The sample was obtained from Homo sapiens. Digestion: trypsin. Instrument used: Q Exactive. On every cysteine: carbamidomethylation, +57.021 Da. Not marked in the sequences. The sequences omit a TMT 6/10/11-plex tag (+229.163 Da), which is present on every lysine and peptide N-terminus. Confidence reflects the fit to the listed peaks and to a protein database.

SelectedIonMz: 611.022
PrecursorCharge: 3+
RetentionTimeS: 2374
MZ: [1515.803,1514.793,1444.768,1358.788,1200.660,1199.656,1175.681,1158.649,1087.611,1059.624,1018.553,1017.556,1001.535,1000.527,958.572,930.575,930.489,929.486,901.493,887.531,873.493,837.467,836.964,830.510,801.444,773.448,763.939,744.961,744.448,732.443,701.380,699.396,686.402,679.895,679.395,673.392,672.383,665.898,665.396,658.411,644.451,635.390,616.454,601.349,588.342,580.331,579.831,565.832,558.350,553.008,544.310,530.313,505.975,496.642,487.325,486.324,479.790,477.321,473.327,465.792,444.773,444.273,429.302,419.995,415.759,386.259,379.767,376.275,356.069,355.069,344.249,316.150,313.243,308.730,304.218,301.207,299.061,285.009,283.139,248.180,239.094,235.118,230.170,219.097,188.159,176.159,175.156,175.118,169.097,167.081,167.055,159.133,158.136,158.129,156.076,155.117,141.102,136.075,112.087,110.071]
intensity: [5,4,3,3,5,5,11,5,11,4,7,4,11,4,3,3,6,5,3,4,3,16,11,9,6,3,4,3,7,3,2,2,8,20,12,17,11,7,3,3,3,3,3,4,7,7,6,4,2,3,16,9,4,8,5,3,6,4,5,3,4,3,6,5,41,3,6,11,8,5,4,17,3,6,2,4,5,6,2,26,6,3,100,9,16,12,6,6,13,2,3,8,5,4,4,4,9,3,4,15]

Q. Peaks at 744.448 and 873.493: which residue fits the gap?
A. It works out to 129.045, which fits glutamate (E) (residue mass 129.043).

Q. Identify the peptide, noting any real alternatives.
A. GKADGAEAKPAE
Match confidence: 0.99

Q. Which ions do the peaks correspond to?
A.
219.10: y2
230.17: cleaved tag
316.15: y3
415.76: b4²⁺
444.27: b5²⁺
479.79: b6²⁺
544.31: b7²⁺
579.83: b8²⁺
580.33: b8²⁺ isotope
601.35: internal KADG
616.45: a2
644.45: b2
744.45: y5
763.94: y11-H2O²⁺
830.51: b4
873.49: y6
887.53: b5
930.58: a6
958.57: b6
1001.54: y8
1059.62: a7
1087.61: b7
1158.65: b8

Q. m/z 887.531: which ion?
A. m/z 887.531, ion b5, the first 5 residues (GKADG), charge 1+.

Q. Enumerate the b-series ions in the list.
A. b2, b4, b5, b6, b7 and b8.